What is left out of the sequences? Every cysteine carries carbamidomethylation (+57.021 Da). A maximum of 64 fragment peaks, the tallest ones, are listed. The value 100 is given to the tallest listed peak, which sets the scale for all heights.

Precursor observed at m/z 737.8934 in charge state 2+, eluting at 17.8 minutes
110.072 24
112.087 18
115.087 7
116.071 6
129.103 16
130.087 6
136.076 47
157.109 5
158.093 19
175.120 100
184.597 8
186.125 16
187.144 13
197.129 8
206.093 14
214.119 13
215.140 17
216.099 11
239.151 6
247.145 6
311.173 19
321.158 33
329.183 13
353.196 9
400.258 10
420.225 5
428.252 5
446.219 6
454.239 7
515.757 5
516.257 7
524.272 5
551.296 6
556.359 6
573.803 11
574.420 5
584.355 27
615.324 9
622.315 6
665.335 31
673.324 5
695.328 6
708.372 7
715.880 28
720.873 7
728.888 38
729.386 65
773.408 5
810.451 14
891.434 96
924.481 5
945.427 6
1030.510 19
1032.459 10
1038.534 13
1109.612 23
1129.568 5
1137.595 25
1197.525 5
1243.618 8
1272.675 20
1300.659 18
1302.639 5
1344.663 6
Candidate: ITNVRPENGGVYR
Confidence: 99%
Calculated mass: 1473.7688 Da
Precursor mass error: +2.3 ppm
Matched intensity: 80%
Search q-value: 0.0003
Measured neutral mass: 1473.772 Da
Order not fixed by the main ion series: I1-T2, P6-E7
Ion assignments:
m/z 112.087: imm R-NH3
m/z 136.076: imm Y
m/z 157.109: y1-H2O
m/z 158.093: y1-NH3
m/z 175.120: y1
m/z 186.125: internal NV-CO
m/z 187.144: a2
m/z 197.129: b2-H2O
m/z 214.119: internal NV
m/z 215.140: b2
m/z 216.099: internal TN
m/z 311.173: b3-H2O
m/z 321.158: y2-NH3
m/z 329.183: b3
m/z 400.258: a4
m/z 420.225: y3-NH3
m/z 428.252: b4
m/z 446.219: y8^2+
m/z 454.239: b8-NH3^2+
m/z 515.757: y9-NH3^2+
m/z 524.272: y9^2+
m/z 551.296: y5
m/z 556.359: a5
m/z 573.803: y10^2+
m/z 584.355: b5
m/z 622.315: y11-NH3^2+
m/z 665.335: y6
m/z 728.888: p-H2O^2+
m/z 729.386: p-NH3^2+
m/z 810.451: b7
m/z 891.434: y8
m/z 924.481: b8
m/z 1030.510: y9-NH3
m/z 1038.534: b10
m/z 1109.612: a11
m/z 1129.568: y10-NH3
m/z 1137.595: b11
m/z 1243.618: y11-NH3
m/z 1272.675: a12
m/z 1300.659: b12
m/z 1344.663: y12-NH3

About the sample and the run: The protein sample was treated with trypsin for digestion. MS instrument: Q Exactive HF.